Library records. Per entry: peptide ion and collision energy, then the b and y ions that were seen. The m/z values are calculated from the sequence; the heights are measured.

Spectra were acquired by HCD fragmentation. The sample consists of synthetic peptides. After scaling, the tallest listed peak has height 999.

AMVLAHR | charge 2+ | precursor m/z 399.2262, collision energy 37
175.119[999] <y1>
203.085[233] <b2>
383.215[456] <y3>
496.299[655] <y4>
595.367[217] <y5>

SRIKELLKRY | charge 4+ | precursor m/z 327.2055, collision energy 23
182.081[51] <y1>
233.642[117] <y3^2+>
243.163[35] <b4^2+>
244.140[468] <b2>
290.184[122] <y4^2+>
307.685[302] <b5^2+>
317.199[89] <y7^3+>
323.547[20] <b8^3+>
338.182[508] <y2>
346.726[322] <y5^2+>
354.894[145] <y8^3+>
357.224[279] <b3>
364.227[999] <b6^2+>
375.580[181] <b9^3+>
406.928[158] <y9^3+>
411.248[680] <y6^2+>
420.769[109] <b7^2+>
466.277[864] <y3>
475.295[333] <y7^2+>
485.319[195] <b4>
531.837[53] <y8^2+>
579.361[191] <y4>
614.362[122] <b5>
692.445[46] <y5>
727.446[56] <b6>
821.488[37] <y6>

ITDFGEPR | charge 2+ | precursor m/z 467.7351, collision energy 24
175.119[23] <y1>
215.139[366] <b2>
272.172[175] <y2>
303.156[13] <y5^2+>
330.166[97] <b3>
360.669[8] <y6^2+>
401.214[20] <y3>
411.193[47] <y7^2+>
458.236[252] <y4>
477.234[11] <b4>
534.256[4] <b5>
605.304[313] <y5>
663.298[8] <b6>
720.331[999] <y6>
821.379[533] <y7>

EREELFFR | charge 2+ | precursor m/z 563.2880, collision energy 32
175.119[377] <y1>
286.151[77] <b2>
322.187[129] <y2>
402.698[7] <b6^2+>
415.194[48] <b3>
469.256[234] <y3>
498.767[999] <y7^2+>
544.236[162] <b4>
582.340[271] <y4>
657.320[199] <b5>
711.382[190] <y5>
804.389[365] <b6>
840.425[361] <y6>
951.457[215] <b7>